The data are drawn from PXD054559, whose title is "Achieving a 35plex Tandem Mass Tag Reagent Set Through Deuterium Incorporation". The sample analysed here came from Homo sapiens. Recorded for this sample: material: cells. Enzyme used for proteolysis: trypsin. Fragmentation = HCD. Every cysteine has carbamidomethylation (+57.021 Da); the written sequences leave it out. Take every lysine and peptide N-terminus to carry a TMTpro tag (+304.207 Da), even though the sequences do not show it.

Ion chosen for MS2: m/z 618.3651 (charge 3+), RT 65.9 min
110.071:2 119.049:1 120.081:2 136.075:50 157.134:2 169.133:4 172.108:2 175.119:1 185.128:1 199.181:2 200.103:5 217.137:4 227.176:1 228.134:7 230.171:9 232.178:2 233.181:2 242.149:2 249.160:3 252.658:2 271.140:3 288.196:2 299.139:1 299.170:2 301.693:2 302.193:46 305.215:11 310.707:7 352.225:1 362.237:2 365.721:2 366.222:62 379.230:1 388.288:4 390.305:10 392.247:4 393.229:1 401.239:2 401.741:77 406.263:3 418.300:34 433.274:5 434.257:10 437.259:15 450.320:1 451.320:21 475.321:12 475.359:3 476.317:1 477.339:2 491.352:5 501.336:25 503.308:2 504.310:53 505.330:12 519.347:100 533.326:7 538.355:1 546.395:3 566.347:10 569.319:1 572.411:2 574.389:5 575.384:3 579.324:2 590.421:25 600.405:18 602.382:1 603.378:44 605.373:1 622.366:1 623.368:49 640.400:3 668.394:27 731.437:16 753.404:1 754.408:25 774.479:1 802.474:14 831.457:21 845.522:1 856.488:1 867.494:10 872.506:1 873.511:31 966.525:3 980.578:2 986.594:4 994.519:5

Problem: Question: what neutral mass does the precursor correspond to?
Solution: Taking the proton mass 1.00728 off the m/z and then multiplying by 3 gives 1852.073 Da.

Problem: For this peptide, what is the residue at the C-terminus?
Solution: Residue: lysine (K).

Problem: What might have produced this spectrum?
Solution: GAAVQAAILMGDK 99%

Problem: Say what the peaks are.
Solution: 504.31 (b3) | 623.37 (y3) | 603.38 (b4) | 873.51 (b7) | 754.41 (y4) | 451.32 (y1) | 731.44 (b5) | 802.47 (b6) | 305.22 (whole tag) | 867.49 (y5) | 566.35 (y2) | 433.27 (b2) | 986.59 (b8) | 575.38 (a4) | 271.14 (int. QAA) | 980.58 (y6) | 242.15 (int. AAV) | 299.17 (int. AVQ) | 362.24 (b1) | 476.32 (a3) | 774.48 (a6) | 845.52 (a7) | 856.49 (b7-NH3)

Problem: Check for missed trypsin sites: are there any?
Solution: No, none.